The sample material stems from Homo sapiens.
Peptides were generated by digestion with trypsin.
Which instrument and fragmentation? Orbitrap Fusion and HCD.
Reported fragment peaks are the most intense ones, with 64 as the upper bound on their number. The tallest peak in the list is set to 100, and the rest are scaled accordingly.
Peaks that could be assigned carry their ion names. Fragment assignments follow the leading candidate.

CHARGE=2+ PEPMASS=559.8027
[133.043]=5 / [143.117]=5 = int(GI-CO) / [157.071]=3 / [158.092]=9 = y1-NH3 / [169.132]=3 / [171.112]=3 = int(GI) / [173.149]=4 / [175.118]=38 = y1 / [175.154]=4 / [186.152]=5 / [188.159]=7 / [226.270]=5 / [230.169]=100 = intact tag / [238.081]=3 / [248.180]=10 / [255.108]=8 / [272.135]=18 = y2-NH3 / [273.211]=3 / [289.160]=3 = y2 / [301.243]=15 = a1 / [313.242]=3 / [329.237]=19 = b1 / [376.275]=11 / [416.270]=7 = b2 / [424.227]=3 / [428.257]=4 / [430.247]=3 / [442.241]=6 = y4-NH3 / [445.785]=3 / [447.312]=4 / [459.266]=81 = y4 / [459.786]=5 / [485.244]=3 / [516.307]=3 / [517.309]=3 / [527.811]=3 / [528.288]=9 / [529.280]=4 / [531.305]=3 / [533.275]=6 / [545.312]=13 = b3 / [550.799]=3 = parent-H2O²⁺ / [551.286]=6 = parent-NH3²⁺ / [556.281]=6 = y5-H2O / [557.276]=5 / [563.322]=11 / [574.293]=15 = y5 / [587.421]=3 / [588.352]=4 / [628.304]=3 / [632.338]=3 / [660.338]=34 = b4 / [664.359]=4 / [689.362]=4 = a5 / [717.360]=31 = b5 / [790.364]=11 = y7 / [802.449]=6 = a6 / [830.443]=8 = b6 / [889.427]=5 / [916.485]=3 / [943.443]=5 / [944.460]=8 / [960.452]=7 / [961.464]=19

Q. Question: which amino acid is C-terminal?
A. Arginine [R].

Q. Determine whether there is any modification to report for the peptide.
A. Yes, this peptide has a TMT 6/10/11-plex tag on the N-terminus.

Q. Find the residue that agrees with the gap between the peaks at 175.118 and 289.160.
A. The two peaks differ by 114.042; this matches asparagine (N), residue mass 114.043.

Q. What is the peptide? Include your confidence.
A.
- [TMT6plex]-VSEDGINR (prob. 0.99)

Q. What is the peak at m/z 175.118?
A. The signal at m/z 175.118 is annotated y1: the last residue (R), charge 1+.

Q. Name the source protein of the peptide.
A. Alpha- and gamma-adaptin-binding protein p34 (AAGAB, Q6PD74), residues 117 to 124.

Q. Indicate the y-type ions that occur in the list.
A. y1, y2, y4, y5 and y7.